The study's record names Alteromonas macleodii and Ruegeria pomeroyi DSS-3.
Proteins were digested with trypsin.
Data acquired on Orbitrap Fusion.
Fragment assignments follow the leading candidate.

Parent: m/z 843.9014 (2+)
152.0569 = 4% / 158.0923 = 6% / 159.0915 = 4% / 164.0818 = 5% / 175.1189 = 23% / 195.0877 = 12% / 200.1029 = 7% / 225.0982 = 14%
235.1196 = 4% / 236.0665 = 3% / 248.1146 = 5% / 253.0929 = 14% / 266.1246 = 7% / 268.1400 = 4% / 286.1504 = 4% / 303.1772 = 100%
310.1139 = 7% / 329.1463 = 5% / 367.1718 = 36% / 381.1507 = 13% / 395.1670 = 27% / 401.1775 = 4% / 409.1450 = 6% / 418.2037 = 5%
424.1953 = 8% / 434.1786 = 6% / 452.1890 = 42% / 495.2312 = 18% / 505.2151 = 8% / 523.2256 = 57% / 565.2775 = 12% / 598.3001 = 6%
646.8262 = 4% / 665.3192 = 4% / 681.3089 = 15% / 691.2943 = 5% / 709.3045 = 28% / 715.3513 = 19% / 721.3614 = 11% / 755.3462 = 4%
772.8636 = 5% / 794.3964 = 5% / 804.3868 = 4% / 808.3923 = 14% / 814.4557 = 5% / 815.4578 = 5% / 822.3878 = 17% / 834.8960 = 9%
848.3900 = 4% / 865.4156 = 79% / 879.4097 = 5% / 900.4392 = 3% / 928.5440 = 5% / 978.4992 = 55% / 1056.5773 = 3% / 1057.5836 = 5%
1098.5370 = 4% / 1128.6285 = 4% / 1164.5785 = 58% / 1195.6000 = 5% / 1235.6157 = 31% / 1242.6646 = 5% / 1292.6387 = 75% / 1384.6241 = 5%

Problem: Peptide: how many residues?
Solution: Residue count: 17.

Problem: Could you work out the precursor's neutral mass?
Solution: The expression (m/z − 1.00728) × 2 evaluates to 1685.788 Da.

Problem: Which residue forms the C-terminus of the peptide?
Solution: R, arginine.

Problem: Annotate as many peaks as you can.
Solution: 158.0923 is y1-NH3, 159.0915 is imm. W, 175.1189 is y1, 195.0877 is int. HG, 225.0982 is int. DH-CO, 253.0929 is int. DH, 266.1246 is int. HGA, 286.1504 is y3-NH3, 303.1772 is y3, 310.1139 is int. DHG, 367.1718 is a4, 381.1507 is int. ADHG, 395.1670 is b4, 401.1775 is y4-NH3, 418.2037 is y4, 424.1953 is a5, 434.1786 is b5-H2O, 452.1890 is b5, 495.2312 is a6, 505.2151 is b6-H2O, 523.2256 is b6, 565.2775 is y5, 646.8262 is y13(2+), 681.3089 is a7, 691.2943 is b7-H2O, 709.3045 is b7, 715.3513 is y14(2+), 721.3614 is y7, 772.8636 is y15(2+), 794.3964 is a8, 808.3923 is y8, 822.3878 is b8, 834.8960 is parent-H2O(2+), 848.3900 is y9-NH3, 865.4156 is y9, 879.4097 is b9, 978.4992 is y10, 1164.5785 is y11, 1235.6157 is y12, 1292.6387 is y13, 1384.6241 is b14

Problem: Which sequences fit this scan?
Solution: AADHGAWLGSGVFDGAR
Conf.: confident